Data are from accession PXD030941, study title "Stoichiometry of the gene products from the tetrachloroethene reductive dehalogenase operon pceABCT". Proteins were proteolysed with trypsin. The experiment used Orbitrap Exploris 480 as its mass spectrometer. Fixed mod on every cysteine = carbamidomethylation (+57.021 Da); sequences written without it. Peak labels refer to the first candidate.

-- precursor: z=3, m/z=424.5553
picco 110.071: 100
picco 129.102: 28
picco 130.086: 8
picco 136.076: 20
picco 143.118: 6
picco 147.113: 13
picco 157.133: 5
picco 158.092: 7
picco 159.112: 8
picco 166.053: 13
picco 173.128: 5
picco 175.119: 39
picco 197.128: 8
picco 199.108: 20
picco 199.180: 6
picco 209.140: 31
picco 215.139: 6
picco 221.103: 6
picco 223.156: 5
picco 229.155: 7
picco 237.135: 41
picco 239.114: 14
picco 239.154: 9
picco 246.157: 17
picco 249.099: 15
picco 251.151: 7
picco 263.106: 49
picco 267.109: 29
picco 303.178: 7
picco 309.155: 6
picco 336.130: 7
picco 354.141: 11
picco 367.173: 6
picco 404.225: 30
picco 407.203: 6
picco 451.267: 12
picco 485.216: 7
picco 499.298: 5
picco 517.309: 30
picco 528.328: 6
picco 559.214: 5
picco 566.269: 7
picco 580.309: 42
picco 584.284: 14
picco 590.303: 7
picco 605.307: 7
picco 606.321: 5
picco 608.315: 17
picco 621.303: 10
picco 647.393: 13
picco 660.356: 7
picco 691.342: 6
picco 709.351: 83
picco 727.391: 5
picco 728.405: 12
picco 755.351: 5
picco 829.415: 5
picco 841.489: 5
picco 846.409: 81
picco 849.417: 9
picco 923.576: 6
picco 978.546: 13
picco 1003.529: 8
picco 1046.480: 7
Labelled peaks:
175.12	y1 +R
303.18	y2 +Q
404.23	y3 +T
517.31	y4 +L
367.17	b3 +TQH
608.32	b6 +LGA
755.35	b7 +M(ox)
158.09	y1-NH3
499.30	y4-H2O
728.41	y7-CH4SO
841.49	y8-CH4SO
978.55	y9-CH4SO
590.30	b6-H2O
110.07	immonium H
Possible sequences:
#1 TQHLGAM(ox)LTQR (prob. 0.98)
PTMs: oxidation on M7 | Molecular formula: C52H90N18O17S | Theoretical neutral mass: 1270.6452 Da | Mass error: -0.9 ppm | Neutral mass: 1270.644 Da | Peptide ends: one end was not made by the enzyme | Order not shown by the fragments: T1-H3, L4-A6